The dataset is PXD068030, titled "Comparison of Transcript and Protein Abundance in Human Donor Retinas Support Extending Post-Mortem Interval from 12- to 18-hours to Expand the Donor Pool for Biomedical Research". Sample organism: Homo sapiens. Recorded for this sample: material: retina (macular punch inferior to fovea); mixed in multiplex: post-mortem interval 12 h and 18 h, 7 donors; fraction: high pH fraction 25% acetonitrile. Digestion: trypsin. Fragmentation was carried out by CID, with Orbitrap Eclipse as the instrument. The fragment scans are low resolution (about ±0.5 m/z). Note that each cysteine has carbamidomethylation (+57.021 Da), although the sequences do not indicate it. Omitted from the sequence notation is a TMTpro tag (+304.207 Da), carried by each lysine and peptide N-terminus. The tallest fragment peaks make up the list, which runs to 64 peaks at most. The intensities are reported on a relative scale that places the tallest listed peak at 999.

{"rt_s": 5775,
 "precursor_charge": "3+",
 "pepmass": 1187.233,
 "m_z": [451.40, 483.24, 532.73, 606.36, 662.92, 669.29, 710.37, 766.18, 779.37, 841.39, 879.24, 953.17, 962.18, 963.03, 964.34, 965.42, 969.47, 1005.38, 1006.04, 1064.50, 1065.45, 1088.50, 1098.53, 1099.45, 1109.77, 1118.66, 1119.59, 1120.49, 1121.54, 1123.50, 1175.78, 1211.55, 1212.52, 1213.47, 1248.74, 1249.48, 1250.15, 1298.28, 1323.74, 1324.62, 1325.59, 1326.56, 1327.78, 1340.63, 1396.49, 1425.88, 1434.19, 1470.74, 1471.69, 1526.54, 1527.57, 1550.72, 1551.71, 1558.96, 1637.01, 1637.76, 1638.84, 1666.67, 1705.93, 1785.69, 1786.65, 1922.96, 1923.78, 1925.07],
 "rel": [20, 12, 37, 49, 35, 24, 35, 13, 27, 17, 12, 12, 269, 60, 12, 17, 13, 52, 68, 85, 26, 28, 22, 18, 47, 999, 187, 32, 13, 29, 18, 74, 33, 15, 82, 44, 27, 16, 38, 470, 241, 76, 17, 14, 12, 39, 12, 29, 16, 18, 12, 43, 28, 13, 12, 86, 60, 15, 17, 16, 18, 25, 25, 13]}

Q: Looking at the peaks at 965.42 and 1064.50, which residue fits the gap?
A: Observed 99.08, residue mass 99.07, matched to valine (V).

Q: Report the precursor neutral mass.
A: The m/z less the proton mass (1.00728), all multiplied by 3, is 3558.677 Da.

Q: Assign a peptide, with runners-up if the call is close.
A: ACGADWVFLPESPPEEGWEEQMCVK (confidence 99%)

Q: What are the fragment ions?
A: 451.40 y1, 532.73 b7 2+, 606.36 b8 2+, 662.92 b9 2+, 710.37 y3, 779.37 b5, 841.39 y4, 962.18 y13 2+, 965.42 b6, 969.47 y5, 1005.38 y14 2+, 1064.50 b7, 1065.45 b7 isotope, 1098.53 y6, 1099.45 y6 isotope, 1118.66 y16 2+, 1211.55 b8, 1212.52 b8 isotope, 1248.74 y18 2+, 1324.62 b9, 1325.59 b9 isotope, 1425.88 b22 2+, 1470.74 y9, 1471.69 y9 isotope, 1550.72 b11, 1551.71 b11 isotope, 1637.76 b12, 1638.84 b12 isotope, 1922.96 y13, 1923.78 y13 isotope

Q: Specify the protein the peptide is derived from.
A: ATP-dependent 6-phosphofructokinase, platelet type (PFKP, Q01813), residues 231 to 255.

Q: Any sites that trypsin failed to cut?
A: Missed sites: 0.

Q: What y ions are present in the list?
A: y1, y3, y4, y5, y6, y9, y13, y14, y16 and y18.

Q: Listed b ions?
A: b5, b6, b7, b8, b9, b11, b12 and b22.